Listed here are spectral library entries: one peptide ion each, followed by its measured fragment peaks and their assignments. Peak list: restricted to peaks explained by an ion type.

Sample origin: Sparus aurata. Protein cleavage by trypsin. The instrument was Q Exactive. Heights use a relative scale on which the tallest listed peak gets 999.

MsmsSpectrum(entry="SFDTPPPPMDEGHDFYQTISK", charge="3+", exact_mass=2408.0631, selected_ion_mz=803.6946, masses=np.array([207.112, 217.081, 234.144, 235.107, 347.228, 350.133, 448.275, 451.180, 834.365, 882.895, 883.398, 931.421, 979.944, 980.450, 1195.569, 1324.601, 1670.685, 1764.789]), heights=np.array([999, 252, 129, 414, 111, 281, 97, 122, 81, 261, 547, 155, 150, 279, 102, 79, 89, 85]), ion=["a2", "DT internal", "y2", "b2", "y3", "b3", "y4", "b4", "y14++", "y15++", "y15++ isotope", "y16++", "y17++", "y17++ isotope", "y10", "y11", "b15", "y15"])
Probability correct: 99%

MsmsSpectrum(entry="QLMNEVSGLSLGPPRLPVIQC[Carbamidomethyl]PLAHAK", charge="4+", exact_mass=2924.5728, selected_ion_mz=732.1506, masses=np.array([201.122, 209.102, 214.154, 216.097, 240.133, 242.149, 244.092, 246.090, 258.144, 318.693, 343.159, 355.207, 356.162, 373.189, 375.132, 426.244, 470.205, 490.273, 539.327, 598.263, 599.246, 616.272, 636.380, 660.417, 697.331, 698.314, 715.342, 796.410, 841.381, 848.984, 849.485, 859.393, 868.986, 877.494, 907.441, 924.469, 934.038, 936.010, 977.552, 1037.552, 1041.501, 1042.499, 1062.603, 1106.120, 1106.622]), heights=np.array([231, 165, 402, 105, 103, 308, 256, 161, 123, 154, 135, 289, 92, 119, 165, 200, 80, 86, 86, 114, 368, 117, 903, 111, 94, 94, 86, 436, 122, 498, 614, 120, 153, 999, 188, 226, 274, 167, 464, 105, 150, 157, 109, 231, 383]), ion=["y2-NH3", "AH internal", "a2", "NE-CO internal", "SGL-H2O internal", "b2", "NE internal", "MN internal", "SGL internal", "y6++", "NEV internal", "y3", "b3-NH3", "b3", "MNE internal", "y4", "b4-NH3", "PLAHA internal", "y5", "b5-H2O", "b5-NH3", "b5", "y6", "PPRLPV internal", "b6-H2O", "b6-NH3", "b6", "y7", "b8-H2O", "y15++", "y15++ isotope", "b8", "y16-NH3++", "y16++", "y8-NH3", "y8", "y17++", "b18-H2O++", "y18++", "y9", "b10-H2O", "b10-H2O isotope", "y20++", "y21++", "y21++ isotope"])
Probability correct: 99%